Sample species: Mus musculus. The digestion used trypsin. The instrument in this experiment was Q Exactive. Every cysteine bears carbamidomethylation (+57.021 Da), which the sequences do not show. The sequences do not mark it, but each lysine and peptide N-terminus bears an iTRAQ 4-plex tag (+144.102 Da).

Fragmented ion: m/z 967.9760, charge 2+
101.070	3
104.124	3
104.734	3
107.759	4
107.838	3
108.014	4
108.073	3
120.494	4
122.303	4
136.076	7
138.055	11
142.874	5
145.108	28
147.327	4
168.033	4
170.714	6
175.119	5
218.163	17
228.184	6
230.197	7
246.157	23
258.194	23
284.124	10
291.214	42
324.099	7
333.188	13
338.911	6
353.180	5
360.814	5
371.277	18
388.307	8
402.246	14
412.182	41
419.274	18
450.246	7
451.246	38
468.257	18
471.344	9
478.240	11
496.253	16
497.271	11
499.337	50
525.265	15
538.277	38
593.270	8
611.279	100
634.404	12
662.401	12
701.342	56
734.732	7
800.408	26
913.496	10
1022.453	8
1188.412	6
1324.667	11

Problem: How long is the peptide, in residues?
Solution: It has 14 residues.

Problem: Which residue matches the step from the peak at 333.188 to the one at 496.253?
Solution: The gap comes to 163.065. The residue that fits is tyrosine (Y), residue mass 163.063.

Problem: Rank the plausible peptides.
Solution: TSYDPGEQIVYSCK (confidence 99%)

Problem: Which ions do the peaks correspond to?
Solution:
ion	m/z
immonium Q	101.07
immonium Y	136.08
tag ion	145.11
a1	218.16
b1	246.16
int. PGE	284.12
y1	291.21
b2	333.19
int. PGEQ	412.18
y2	451.25
a3	468.26
b3-H2O	478.24
b3	496.25
int. PGEQI	525.27
y3	538.28
b4-H2O	593.27
b4	611.28
y4	701.34
y5	800.41
y6	913.50
b8	1022.45
y10	1324.67

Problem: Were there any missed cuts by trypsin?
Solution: None were missed.

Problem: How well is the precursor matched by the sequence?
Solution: The calculated m/z is 967.9740, so the error is +2.0 ppm.

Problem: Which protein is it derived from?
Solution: Beta-2-glycoprotein 1 (Apoh, Q01339), residues 39 to 52 (other genes whose proteins hold it: 1).

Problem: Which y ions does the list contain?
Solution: y1, y2, y3, y4, y5, y6 and y10.